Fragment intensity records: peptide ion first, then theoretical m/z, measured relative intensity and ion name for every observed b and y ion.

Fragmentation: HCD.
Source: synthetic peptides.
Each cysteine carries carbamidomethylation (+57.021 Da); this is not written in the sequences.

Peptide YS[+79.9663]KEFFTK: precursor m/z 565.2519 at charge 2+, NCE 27
147.113 50 y1
248.160 44 y2
331.069 6 b2
395.229 23 y3
400.221 16 y6++
483.720 7 y7++
542.297 49 y4
671.340 100 y5
799.435 21 y6
966.433 2 y7

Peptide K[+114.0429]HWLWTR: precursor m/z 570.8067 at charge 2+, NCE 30
175.119 18 y1
276.167 10 y2
380.204 46 b2
381.208 7 y5++
449.738 30 y6++
462.246 20 y3
566.283 16 b3
575.330 33 y4
679.367 10 b4
761.409 100 y5
865.447 6 b5
898.468 24 y6

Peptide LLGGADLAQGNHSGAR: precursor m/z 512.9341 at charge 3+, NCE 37
175.119 9 y1
227.175 21 b2
246.156 2 y2
264.138 2 y5++
284.197 1 b3
303.178 14 y3
321.159 1 y6++
349.670 4 y7++
390.210 26 y4
413.699 5 y8++
449.218 24 y9++
527.268 20 y5
563.273 11 y11++
598.792 4 y12++
627.303 5 y13++
641.311 13 y6
655.813 15 y14++
698.333 95 y7
712.355 5 y15++
826.391 80 y8
897.429 100 y9
1010.527 21 b11
1125.540 12 y11

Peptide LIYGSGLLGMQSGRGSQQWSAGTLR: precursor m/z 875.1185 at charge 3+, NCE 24
175.119 2 y1
227.175 33 b2
390.239 6 b3
447.260 4 b4
534.292 2 b5
591.314 8 b6
604.341 4 y6
702.361 6 y13++
704.398 10 b7
745.877 10 y14++
790.421 4 y7
809.906 12 y15++
817.482 6 b8
853.438 4 b17++
903.937 73 y17++
918.479 4 y8
960.479 40 y18++
1017.021 10 y19++
1045.532 25 y20++
1046.538 15 y9
1089.048 21 y21++
1089.542 23 b21++
1117.558 52 y22++
1118.052 58 b22++
1190.591 10 y11
1199.090 100 y23++

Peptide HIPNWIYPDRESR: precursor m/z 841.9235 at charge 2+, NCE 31
175.119 7 y1
251.150 35 b2
262.151 15 y2
391.194 4 y3
511.266 3 b8++
547.295 16 y4
611.304 2 y9++
716.852 100 y11++
759.374 2 y6
761.409 1 b6
773.394 8 y12++
922.438 3 y7
924.473 2 b7
1035.522 1 y8
1136.552 5 b9
1221.601 1 y9
1421.696 4 b11
1432.697 20 y11
1508.728 2 b12

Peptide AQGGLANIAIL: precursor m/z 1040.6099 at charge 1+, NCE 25
200.103 2 b2
245.186 1 y2
314.146 2 b4
427.230 9 b5
498.267 16 b6
543.350 6 y5
612.310 23 b7
725.394 100 b8
796.431 76 b9
841.514 8 y9
909.515 75 b10

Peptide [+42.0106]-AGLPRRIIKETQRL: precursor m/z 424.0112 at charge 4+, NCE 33
132.102 1 y1
259.158 1 y4++
288.203 7 y2
347.211 3 b6++
387.727 5 y6++
392.912 4 b10+++
403.753 2 b7++
416.262 16 y3
438.277 1 y10+++
444.269 25 y7++
460.295 2 b8++
470.628 9 y11+++
500.811 31 y8++
508.323 4 y12+++
517.309 21 y4
524.343 22 b9++
527.330 100 y13+++
588.864 3 b10++
639.388 1 b11++
646.352 8 y5
774.447 3 y6
887.531 2 y7